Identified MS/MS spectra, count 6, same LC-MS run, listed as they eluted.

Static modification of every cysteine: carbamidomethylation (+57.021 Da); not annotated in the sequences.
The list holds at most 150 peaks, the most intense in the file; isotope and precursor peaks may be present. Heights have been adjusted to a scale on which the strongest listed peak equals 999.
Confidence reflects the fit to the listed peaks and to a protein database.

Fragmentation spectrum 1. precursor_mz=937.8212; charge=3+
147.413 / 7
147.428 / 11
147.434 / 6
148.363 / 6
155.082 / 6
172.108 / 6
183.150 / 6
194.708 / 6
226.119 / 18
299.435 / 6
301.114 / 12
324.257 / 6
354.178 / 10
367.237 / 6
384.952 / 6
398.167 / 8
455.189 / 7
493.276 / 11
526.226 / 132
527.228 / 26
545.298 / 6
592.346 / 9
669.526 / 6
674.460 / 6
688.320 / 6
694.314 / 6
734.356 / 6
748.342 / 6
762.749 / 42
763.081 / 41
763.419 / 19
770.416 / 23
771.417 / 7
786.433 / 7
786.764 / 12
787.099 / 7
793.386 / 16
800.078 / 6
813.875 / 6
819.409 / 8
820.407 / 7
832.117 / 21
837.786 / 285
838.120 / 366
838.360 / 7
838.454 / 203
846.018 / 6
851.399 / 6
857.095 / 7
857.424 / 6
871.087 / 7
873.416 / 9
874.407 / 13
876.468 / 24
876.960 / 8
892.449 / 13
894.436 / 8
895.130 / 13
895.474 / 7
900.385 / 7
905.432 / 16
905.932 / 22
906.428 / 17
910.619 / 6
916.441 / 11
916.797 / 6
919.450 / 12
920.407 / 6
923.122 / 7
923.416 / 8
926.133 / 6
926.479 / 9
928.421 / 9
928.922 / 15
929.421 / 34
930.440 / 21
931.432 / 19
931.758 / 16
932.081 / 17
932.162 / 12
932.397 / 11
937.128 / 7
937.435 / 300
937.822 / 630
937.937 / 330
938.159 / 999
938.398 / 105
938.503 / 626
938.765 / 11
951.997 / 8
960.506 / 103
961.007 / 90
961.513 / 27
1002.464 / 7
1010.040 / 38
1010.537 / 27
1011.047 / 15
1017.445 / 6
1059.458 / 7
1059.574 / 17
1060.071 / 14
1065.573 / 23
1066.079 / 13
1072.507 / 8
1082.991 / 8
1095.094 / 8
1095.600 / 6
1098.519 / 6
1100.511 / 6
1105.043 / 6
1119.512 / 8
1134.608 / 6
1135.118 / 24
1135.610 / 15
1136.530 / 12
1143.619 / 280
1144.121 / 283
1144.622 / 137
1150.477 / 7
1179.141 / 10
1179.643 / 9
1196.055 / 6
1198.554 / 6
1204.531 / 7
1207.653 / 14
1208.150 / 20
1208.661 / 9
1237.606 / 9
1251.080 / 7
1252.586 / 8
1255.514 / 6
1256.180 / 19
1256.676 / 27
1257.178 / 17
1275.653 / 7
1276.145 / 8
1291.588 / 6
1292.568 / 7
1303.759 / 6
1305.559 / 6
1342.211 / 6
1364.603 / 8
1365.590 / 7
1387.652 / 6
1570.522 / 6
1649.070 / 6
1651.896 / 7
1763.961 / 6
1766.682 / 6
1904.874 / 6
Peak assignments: 155.082 -> PG internal, 226.119 -> PGA internal, 301.114 -> b4, 367.237 -> PAVV internal, 398.167 -> b5, 455.189 -> b6, 493.276 -> PGAPAV internal, 526.226 -> b7, 527.228 -> b7 13C, 694.314 -> b9, 793.386 -> b10, 876.468 -> y17++, 892.449 -> b11, 895.130 -> y28+++, 937.822 -> parent+++, 938.159 -> parent+++ 13C, 951.997 -> y19-NH3++, 960.506 -> y19++, 961.007 -> y19++ 13C, 961.513 -> y19++ 13C2, 1010.040 -> y20++, 1010.537 -> y20++ 13C, 1011.047 -> y20++ 13C2, 1059.574 -> y21++, 1060.071 -> y21++ 13C, 1095.094 -> y22++, 1095.600 -> y22++ 13C, 1134.608 -> y23-H2O++, 1135.118 -> y23-NH3++, 1135.610 -> y23-NH3++ 13C, 1143.619 -> y23++, 1144.121 -> y23++ 13C, 1144.622 -> y23++ 13C2, 1179.141 -> y24++, 1179.643 -> y24++ 13C, 1207.653 -> y25++, 1208.150 -> y25++ 13C, 1208.661 -> y25++ 13C2, 1256.180 -> y26++, 1256.676 -> y26++ 13C, 1257.178 -> y26++ 13C2, 1275.653 -> b28++, 1276.145 -> b28++ 13C, 1342.211 -> y28++
Suggested sequence: GAGDPGAPAVVPAPVSAPRPASSPARSESR [probable, 90%]
Monoisotopic mass: 2810.4424 Da

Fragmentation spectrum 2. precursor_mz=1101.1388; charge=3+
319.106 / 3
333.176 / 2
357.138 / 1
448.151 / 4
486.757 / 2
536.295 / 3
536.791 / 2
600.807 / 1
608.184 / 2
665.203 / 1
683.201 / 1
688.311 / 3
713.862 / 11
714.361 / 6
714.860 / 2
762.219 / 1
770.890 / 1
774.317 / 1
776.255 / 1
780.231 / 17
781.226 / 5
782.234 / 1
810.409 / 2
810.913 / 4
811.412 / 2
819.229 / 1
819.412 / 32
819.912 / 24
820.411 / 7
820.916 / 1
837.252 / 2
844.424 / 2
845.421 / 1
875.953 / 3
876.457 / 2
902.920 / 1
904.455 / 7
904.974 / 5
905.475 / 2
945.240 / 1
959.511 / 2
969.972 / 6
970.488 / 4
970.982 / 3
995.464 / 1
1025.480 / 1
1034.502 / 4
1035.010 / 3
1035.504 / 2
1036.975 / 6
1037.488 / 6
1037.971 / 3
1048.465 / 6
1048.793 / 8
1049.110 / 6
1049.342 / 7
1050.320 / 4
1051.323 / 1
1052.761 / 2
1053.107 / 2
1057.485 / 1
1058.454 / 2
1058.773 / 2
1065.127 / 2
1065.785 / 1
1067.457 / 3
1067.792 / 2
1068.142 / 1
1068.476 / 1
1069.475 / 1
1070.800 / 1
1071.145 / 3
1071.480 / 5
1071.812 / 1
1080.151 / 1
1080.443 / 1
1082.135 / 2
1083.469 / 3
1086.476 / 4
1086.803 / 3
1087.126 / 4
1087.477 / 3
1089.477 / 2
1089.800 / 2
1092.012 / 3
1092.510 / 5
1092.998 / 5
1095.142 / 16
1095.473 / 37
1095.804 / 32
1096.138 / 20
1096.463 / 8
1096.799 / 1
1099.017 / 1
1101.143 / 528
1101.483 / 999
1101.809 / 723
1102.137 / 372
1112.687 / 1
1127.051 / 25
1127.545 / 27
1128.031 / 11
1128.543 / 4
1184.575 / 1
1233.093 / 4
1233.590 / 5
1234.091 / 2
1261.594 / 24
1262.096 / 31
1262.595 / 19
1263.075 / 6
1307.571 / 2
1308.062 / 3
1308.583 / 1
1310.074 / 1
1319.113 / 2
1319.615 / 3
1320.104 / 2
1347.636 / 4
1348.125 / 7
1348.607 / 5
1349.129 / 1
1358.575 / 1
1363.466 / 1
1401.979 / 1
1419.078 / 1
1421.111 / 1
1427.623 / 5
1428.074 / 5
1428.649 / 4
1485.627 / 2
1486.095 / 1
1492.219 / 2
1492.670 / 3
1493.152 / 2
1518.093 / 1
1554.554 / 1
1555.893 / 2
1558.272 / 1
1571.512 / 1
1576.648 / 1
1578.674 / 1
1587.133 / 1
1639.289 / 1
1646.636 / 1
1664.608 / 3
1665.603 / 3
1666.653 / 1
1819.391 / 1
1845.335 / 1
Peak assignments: 319.106 -> b3, 333.176 -> y3, 448.151 -> b4, 486.757 -> y8++, 536.295 -> y9++, 536.791 -> y9++ 13C, 600.807 -> y10++, 608.184 -> b5, 665.203 -> b6, 688.311 -> y6, 713.862 -> y12++, 714.361 -> y12++ 13C, 714.860 -> y12++ 13C2, 762.219 -> b7-H2O, 770.890 -> y13++, 780.231 -> b7, 810.409 -> y14-H2O++, 810.913 -> y14-NH3++, 811.412 -> y14-NH3++ 13C, 819.229 -> b8-H2O, 819.412 -> y14++, 819.912 -> y14++ 13C, 820.411 -> y14++ 13C2, 820.916 -> y14++ 13C3, 837.252 -> b8, 844.424 -> y7, 845.421 -> y7 13C, 875.953 -> y15++, 876.457 -> y15++ 13C, 904.455 -> y16++, 969.972 -> y17++, 1025.480 -> y18-H2O++, 1034.502 -> y18++, 1035.010 -> y18++ 13C, 1035.504 -> y18++ 13C2, 1049.342 -> b10, 1067.457 -> y29+++, 1067.792 -> y29+++ 13C, 1095.142 -> parent-H2O+++, 1095.473 -> parent-NH3+++, 1095.804 -> parent-NH3+++ 13C, 1096.138 -> parent-NH3+++ 13C2, 1101.143 -> parent+++, 1101.483 -> parent+++ 13C, 1101.809 -> parent+++ 13C2, 1102.137 -> parent+++ 13C3, 1127.051 -> y20++, 1127.545 -> y20++ 13C, 1184.575 -> y21++, 1233.093 -> y22++, 1233.590 -> y22++ 13C, 1234.091 -> y22++ 13C2, 1261.594 -> y23++, 1262.096 -> y23++ 13C, 1262.595 -> y23++ 13C2, 1307.571 -> b24++, 1308.062 -> b24++ 13C, 1319.113 -> y24++, 1319.615 -> y24++ 13C, 1347.636 -> y25++, 1363.466 -> b13, 1427.623 -> y26++, 1664.608 -> b16, 1665.603 -> b16 13C
Suggested sequence: TGCECGDGPDGQEMGLPNPEEVKRPEEGEK [secure, 99%]
Monoisotopic mass: 3300.3969 Da

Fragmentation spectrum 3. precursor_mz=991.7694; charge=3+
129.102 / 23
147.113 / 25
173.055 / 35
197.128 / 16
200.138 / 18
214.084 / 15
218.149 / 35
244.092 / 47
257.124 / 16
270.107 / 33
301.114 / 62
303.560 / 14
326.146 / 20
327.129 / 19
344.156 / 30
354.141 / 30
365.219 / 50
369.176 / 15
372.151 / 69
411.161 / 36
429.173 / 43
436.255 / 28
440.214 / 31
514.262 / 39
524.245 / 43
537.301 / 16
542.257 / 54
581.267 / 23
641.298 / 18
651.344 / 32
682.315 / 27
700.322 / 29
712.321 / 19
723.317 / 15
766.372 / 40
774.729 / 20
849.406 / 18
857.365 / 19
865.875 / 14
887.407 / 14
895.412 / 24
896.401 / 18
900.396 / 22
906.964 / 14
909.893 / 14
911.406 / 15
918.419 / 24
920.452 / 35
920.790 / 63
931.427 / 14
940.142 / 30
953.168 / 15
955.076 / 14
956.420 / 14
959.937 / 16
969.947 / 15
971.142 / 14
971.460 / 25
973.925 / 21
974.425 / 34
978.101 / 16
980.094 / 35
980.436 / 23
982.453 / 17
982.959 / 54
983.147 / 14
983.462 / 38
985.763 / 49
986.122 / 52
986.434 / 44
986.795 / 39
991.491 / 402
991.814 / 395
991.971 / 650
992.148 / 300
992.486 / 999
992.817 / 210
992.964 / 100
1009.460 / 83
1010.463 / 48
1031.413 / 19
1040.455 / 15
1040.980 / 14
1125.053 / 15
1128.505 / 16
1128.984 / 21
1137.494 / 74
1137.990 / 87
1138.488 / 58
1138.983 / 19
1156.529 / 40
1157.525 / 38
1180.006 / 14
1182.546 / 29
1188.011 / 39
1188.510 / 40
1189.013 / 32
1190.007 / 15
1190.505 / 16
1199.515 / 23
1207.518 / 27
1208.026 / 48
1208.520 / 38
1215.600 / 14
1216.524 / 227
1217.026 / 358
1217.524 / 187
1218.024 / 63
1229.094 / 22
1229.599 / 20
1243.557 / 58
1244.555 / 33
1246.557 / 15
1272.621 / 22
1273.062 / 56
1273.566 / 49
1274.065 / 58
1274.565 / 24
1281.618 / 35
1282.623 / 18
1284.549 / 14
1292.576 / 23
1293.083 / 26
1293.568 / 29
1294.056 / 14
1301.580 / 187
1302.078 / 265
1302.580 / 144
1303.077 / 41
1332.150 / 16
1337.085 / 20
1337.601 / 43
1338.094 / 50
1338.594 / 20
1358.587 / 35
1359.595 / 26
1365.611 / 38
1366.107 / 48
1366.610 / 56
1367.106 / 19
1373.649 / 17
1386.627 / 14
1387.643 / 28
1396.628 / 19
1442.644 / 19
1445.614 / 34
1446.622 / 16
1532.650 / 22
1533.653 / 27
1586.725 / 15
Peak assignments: 129.102 -> y1-H2O, 147.113 -> y1, 173.055 -> b2, 200.138 -> y2-H2O, 218.149 -> y2, 244.092 -> b3, 257.124 -> GAGA internal, 301.114 -> b4, 344.156 -> a5, 354.141 -> b5-H2O, 365.219 -> y3, 372.151 -> b5, 411.161 -> b6-H2O, 429.173 -> b6, 436.255 -> y4, 514.262 -> a7, 524.245 -> b7-H2O, 537.301 -> y5, 542.257 -> b7, 581.267 -> b8-H2O, 651.344 -> y6, 682.315 -> b9-H2O, 700.322 -> b9, 712.321 -> b16-H2O++, 723.317 -> y13++, 766.372 -> y7, 857.365 -> b19-NH3++, 865.875 -> b19++, 895.412 -> y8, 973.925 -> b21-H2O++, 974.425 -> b21-H2O++ 13C, 985.763 -> parent-H2O+++, 1009.460 -> y9, 1010.463 -> y9 13C, 1128.984 -> y21-NH3++, 1137.494 -> y21++, 1137.990 -> y21++ 13C, 1138.488 -> y21++ 13C2, 1138.983 -> y21++ 13C3, 1156.529 -> y10, 1157.525 -> y10 13C, 1182.546 -> b14, 1188.011 -> y22++, 1188.510 -> y22++ 13C, 1189.013 -> y22++ 13C2, 1207.518 -> y23-H2O++, 1208.026 -> y23-H2O++ 13C, 1208.520 -> y23-H2O++ 13C2, 1216.524 -> y23++, 1217.026 -> y23++ 13C, 1217.524 -> y23++ 13C2, 1218.024 -> y23++ 13C3, 1243.557 -> y11, 1244.555 -> y11 13C, 1273.062 -> y24++, 1273.566 -> y24++ 13C, 1274.065 -> y24++ 13C2, 1274.565 -> y24++ 13C3, 1281.618 -> b15, 1282.623 -> b15 13C, 1292.576 -> y25-H2O++, 1293.083 -> y25-H2O++ 13C, 1301.580 -> y25++, 1302.078 -> y25++ 13C, 1302.580 -> y25++ 13C2, 1303.077 -> y25++ 13C3, 1337.085 -> y26++, 1358.587 -> y12, 1359.595 -> y12 13C, 1365.611 -> y27++, 1366.107 -> y27++ 13C, 1366.610 -> y27++ 13C2, 1367.106 -> y27++ 13C3, 1445.614 -> y13, 1446.622 -> y13 13C, 1532.650 -> y14, 1533.653 -> y14 13C
Suggested sequence: DGAGAGLGTPRGGDVCSSDSFNEDNTAFAK [secure, 99%]
Monoisotopic mass: 2972.2843 Da

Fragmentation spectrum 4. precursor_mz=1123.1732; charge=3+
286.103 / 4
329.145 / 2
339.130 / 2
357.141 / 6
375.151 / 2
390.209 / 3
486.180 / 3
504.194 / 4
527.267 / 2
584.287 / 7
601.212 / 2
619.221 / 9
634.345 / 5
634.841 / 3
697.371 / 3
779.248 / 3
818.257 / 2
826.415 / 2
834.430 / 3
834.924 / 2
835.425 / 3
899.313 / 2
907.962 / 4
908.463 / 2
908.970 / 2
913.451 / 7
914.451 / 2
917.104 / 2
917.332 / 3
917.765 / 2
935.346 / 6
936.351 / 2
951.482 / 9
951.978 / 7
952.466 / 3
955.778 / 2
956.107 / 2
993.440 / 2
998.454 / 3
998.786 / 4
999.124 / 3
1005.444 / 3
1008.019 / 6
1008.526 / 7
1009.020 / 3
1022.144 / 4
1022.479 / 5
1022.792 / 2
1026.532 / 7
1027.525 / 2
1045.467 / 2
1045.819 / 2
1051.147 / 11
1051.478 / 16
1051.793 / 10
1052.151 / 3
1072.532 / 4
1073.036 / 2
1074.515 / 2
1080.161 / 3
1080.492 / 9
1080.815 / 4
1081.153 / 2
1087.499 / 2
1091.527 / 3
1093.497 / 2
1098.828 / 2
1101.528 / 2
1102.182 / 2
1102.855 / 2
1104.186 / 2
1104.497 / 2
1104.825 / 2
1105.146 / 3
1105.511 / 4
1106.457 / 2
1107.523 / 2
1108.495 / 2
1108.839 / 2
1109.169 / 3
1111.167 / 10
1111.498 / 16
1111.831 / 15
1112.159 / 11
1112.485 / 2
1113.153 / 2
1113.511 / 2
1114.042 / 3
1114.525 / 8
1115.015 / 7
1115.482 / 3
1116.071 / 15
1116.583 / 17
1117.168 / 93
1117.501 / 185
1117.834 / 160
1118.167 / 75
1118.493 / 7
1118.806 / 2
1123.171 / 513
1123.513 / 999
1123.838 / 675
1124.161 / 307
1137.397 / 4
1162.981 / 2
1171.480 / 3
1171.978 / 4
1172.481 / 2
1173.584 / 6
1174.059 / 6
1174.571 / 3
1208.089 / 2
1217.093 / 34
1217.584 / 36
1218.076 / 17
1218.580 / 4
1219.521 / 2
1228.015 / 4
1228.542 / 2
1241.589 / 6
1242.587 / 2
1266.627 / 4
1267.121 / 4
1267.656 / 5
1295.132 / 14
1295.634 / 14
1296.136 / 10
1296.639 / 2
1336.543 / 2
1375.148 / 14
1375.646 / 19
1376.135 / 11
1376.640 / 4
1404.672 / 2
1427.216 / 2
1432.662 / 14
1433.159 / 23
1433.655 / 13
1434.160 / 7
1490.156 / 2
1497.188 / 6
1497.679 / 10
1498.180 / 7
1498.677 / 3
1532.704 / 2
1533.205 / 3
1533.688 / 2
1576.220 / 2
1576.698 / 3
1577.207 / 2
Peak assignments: 286.103 -> b3-H2O, 357.141 -> b4-H2O, 375.151 -> b4, 390.209 -> y3, 486.180 -> b5-H2O, 504.194 -> b5, 527.267 -> y4, 584.287 -> y5, 601.212 -> b6-H2O, 619.221 -> b6, 634.345 -> y11++, 697.371 -> y6, 779.248 -> b7, 818.257 -> b8-H2O, 826.415 -> y7, 834.430 -> y14++, 907.962 -> y15++, 908.463 -> y15++ 13C, 908.970 -> y15++ 13C2, 913.451 -> y8, 914.451 -> y8 13C, 917.332 -> b9-H2O, 935.346 -> b9, 936.351 -> b9 13C, 951.482 -> y16++, 951.978 -> y16++ 13C, 1008.019 -> y17++, 1008.526 -> y17++ 13C, 1009.020 -> y17++ 13C2, 1026.532 -> y9, 1051.147 -> y28+++, 1051.478 -> y28+++ 13C, 1072.532 -> y18++, 1073.036 -> y18++ 13C, 1080.161 -> y29+++, 1080.492 -> y29+++ 13C, 1106.457 -> b20-NH3++, 1107.523 -> y19-NH3++, 1116.071 -> y19++, 1117.168 -> parent-H2O+++, 1117.501 -> parent-H2O+++ 13C, 1117.834 -> parent-H2O+++ 13C2, 1118.167 -> parent-H2O+++ 13C3, 1123.171 -> parent+++, 1123.513 -> parent+++ 13C, 1123.838 -> parent+++ 13C2, 1137.397 -> b11, 1162.981 -> b21-NH3++, 1171.480 -> b21++, 1171.978 -> b21++ 13C, 1172.481 -> b21++ 13C2, 1173.584 -> y20++, 1208.089 -> y21-H2O++, 1217.093 -> y21++, 1217.584 -> y21++ 13C, 1218.076 -> y21++ 13C2, 1218.580 -> y21++ 13C3, 1219.521 -> b22-NH3++, 1228.015 -> b22++, 1266.627 -> y22++, 1267.121 -> y22++ 13C, 1267.656 -> y11, 1295.132 -> y23++, 1295.634 -> y23++ 13C, 1296.136 -> y23++ 13C2, 1296.639 -> y23++ 13C3, 1375.148 -> y24++, 1375.646 -> y24++ 13C, 1432.662 -> y25++, 1433.159 -> y25++ 13C, 1433.655 -> y25++ 13C2, 1434.160 -> y25++ 13C3, 1497.188 -> y26++, 1497.679 -> y26++ 13C, 1498.180 -> y26++ 13C2, 1498.677 -> y26++ 13C3, 1532.704 -> y27++, 1533.205 -> y27++ 13C, 1576.220 -> y28++
Suggested sequence: ESSAEDCGVSDSELSFREDQILSELGHTNR [secure, 99%]
Monoisotopic mass: 3366.4906 Da

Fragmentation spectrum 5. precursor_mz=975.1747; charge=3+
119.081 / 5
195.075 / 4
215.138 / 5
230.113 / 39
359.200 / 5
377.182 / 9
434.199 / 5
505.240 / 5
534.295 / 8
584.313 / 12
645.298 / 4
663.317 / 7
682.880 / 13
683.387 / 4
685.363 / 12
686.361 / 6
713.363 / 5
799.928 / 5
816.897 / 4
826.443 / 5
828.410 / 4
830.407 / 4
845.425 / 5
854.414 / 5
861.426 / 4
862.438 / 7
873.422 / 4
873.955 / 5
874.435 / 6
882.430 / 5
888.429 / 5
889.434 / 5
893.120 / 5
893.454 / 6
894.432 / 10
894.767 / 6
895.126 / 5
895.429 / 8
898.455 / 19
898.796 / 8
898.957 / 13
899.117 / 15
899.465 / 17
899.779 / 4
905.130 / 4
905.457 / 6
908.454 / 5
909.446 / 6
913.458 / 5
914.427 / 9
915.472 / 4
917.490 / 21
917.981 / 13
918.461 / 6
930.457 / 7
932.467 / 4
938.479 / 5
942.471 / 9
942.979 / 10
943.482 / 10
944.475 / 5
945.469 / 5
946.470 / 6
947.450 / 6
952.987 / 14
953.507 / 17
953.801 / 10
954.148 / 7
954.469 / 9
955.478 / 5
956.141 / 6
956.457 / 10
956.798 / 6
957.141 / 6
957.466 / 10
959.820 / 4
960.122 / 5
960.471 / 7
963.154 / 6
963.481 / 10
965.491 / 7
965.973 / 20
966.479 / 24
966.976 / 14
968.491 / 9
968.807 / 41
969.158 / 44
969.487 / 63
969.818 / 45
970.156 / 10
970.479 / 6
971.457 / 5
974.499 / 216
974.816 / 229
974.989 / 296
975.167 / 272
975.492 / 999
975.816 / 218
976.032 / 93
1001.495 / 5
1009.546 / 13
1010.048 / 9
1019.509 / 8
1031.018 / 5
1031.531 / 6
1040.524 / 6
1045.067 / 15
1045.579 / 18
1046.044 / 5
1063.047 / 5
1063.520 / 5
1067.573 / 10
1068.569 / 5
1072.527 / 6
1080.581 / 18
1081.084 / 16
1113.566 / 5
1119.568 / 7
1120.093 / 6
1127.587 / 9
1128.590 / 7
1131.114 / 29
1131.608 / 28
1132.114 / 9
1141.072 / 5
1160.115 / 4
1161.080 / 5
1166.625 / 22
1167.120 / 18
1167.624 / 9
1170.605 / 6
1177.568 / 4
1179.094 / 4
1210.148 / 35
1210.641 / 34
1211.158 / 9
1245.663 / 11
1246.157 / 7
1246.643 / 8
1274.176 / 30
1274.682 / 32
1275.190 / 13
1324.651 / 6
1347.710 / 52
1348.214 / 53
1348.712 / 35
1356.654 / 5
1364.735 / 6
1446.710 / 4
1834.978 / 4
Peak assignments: 230.113 -> b2, 377.182 -> b3, 434.199 -> b4, 505.240 -> b5, 534.295 -> y10++, 584.313 -> y5-H2O, 645.298 -> b7-H2O, 663.317 -> b7, 682.880 -> y13++, 683.387 -> y13++ 13C, 888.429 -> b10-H2O, 889.434 -> b10-H2O 13C, 917.490 -> y18++, 953.507 -> y9-NH3, 1001.495 -> b11-H2O, 1009.546 -> y20++, 1010.048 -> y20++ 13C, 1019.509 -> b11, 1045.067 -> y21++, 1067.573 -> y10, 1068.569 -> y10 13C, 1072.527 -> b12-H2O, 1080.581 -> y22++, 1081.084 -> y22++ 13C, 1131.114 -> y23++, 1131.608 -> y23++ 13C, 1132.114 -> y23++ 13C2, 1166.625 -> y24++, 1167.120 -> y24++ 13C, 1167.624 -> y24++ 13C2, 1210.148 -> y25++, 1210.641 -> y25++ 13C, 1245.663 -> y26++, 1246.157 -> y26++ 13C, 1274.176 -> y27++, 1274.682 -> y27++ 13C, 1275.190 -> y27++ 13C2, 1347.710 -> y28++, 1348.214 -> y28++ 13C, 1348.712 -> y28++ 13C2, 1364.735 -> y13
Suggested sequence: TQFGASATAALAPVASDPLSPPLSASPRDK [probable, 90%]
Monoisotopic mass: 2922.5087 Da

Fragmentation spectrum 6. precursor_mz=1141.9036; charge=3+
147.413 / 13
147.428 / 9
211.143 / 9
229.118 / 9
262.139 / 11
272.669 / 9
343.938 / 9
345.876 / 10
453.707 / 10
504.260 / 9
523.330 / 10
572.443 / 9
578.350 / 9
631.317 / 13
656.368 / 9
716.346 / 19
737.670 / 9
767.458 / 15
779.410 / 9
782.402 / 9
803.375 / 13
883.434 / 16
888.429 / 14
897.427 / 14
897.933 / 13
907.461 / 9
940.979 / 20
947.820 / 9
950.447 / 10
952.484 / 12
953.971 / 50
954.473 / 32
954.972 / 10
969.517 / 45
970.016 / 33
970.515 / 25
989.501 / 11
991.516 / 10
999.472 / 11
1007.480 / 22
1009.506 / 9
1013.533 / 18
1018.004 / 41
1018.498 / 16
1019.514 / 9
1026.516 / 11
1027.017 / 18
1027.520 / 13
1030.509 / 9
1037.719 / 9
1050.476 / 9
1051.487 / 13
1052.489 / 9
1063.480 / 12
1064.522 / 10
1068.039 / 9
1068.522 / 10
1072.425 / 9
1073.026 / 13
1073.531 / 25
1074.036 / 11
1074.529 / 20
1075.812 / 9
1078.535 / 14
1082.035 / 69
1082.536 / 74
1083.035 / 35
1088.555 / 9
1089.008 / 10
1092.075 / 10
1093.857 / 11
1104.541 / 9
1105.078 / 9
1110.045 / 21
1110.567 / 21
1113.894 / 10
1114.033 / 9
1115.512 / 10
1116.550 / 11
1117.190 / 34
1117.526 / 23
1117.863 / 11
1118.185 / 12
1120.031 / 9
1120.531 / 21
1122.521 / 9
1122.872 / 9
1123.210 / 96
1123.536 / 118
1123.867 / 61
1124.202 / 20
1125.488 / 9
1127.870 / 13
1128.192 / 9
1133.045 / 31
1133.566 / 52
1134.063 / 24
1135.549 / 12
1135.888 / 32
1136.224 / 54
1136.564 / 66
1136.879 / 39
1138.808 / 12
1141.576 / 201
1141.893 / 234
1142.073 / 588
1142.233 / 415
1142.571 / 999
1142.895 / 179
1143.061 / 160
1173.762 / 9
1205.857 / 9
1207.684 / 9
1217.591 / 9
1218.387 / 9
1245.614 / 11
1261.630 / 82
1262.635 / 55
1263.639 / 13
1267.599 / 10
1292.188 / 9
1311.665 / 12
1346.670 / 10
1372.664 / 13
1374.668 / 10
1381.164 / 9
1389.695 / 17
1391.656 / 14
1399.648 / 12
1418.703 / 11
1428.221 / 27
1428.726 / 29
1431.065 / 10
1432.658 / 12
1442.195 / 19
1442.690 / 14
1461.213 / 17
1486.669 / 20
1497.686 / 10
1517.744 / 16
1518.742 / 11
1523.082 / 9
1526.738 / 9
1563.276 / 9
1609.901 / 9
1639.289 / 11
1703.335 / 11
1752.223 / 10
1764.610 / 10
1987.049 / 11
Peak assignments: 229.118 -> b2, 262.139 -> y2, 504.260 -> y4, 631.317 -> y11++, 716.346 -> y6, 803.375 -> y7, 888.429 -> b16-H2O++, 897.427 -> b16++, 897.933 -> b16++ 13C, 950.447 -> y8, 953.971 -> b17++, 954.473 -> b17++ 13C, 954.972 -> b17++ 13C2, 969.517 -> y17++, 970.016 -> y17++ 13C, 970.515 -> y17++ 13C2, 1018.004 -> b18++, 1018.498 -> b18++ 13C, 1027.520 -> y27+++, 1051.487 -> y9, 1052.489 -> y9 13C, 1073.026 -> b19-H2O++, 1073.531 -> b19-NH3++, 1074.036 -> b19-NH3++ 13C, 1074.529 -> b19-NH3++ 13C2, 1082.035 -> b19++, 1082.536 -> b19++ 13C, 1083.035 -> b19++ 13C2, 1135.888 -> parent-H2O+++, 1136.224 -> parent-H2O+++ 13C, 1136.564 -> parent-H2O+++ 13C2, 1141.893 -> parent+++, 1142.233 -> parent+++ 13C, 1142.571 -> parent+++ 13C2, 1261.630 -> y11, 1262.635 -> y11 13C, 1263.639 -> y11 13C2, 1372.664 -> y12-NH3, 1389.695 -> y12, 1399.648 -> b12, 1486.669 -> b13, 1517.744 -> y13, 1518.742 -> y13 13C, 1639.289 -> b29++
Suggested sequence: VEDGLEMCHKSISPPLIQQPITFSPDEIDK [probable, 90%]
Monoisotopic mass: 3422.6738 Da

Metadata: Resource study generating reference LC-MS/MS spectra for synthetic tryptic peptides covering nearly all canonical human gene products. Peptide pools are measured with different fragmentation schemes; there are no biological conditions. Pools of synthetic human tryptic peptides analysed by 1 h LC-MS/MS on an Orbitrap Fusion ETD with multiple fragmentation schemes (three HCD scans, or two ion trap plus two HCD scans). Experimental condition: run type: standard. Fragmentation mode: HCD. No biological sample was used; the peptides were synthesised.